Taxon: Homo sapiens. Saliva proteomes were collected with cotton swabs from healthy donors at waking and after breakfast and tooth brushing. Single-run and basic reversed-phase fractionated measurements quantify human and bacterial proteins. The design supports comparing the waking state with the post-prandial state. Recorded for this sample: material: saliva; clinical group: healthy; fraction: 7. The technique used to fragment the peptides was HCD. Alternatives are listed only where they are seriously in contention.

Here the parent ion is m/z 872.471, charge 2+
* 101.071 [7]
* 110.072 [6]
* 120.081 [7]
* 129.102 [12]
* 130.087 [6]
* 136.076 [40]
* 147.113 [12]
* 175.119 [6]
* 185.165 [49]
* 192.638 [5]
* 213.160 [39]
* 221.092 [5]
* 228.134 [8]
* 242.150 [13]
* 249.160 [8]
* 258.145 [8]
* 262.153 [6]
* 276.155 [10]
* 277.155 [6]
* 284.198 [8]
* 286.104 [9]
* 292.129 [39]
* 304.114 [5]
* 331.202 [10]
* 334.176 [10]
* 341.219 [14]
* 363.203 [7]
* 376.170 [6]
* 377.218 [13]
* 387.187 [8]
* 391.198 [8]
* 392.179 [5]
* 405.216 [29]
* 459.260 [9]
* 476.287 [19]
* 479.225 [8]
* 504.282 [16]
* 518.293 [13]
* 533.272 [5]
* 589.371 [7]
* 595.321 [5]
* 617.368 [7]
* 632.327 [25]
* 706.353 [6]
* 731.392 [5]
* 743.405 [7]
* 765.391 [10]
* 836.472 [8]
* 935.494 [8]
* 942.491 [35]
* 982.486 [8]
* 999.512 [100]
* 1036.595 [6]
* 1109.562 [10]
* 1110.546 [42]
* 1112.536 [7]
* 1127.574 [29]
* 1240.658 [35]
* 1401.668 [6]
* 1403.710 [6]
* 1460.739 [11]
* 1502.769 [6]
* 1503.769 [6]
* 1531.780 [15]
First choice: LVAGYLQGPNVNLEEK
Assignment confidence: confident
Mods: none | Share of listed intensity explained: 78% | Protein's organism: Homo sapiens | Residues the ladder does not order: L1-V2, P9-N10, N12-E14
Annotated peaks:
- y1+, 147.113
- y2+, 276.155
- y5+, 632.327
- y6+, 731.392
- y8+, 942.491
- y9+, 999.512
- y10+, 1127.574
- y11+, 1240.658
- y12+, 1403.710
- y13+, 1460.739
- y14+, 1531.780
- b2+, 213.160
- b3+, 284.198
- b4+, 341.219
- b5+, 504.282
- b6+, 617.368
- y1-H2O+, 129.102
- y1-NH3+, 130.087
- y2-H2O+, 258.145
- y3-H2O+, 387.187
- y9-NH3+, 982.486
- y10-H2O+, 1109.562
- y10-NH3+, 1110.546
- a2+, 185.165
- a5+, 476.287
- a6+, 589.371
- int GY, 221.092
- int NL, 228.134
- int LQ, 242.150
- int YL-CO, 249.160
- int YL, 277.155
- int AGY, 292.129
- int GYL, 334.176
- int VAGY, 391.198
- int YLQ, 405.216
- immonium Q, 101.071
- immonium Y, 136.076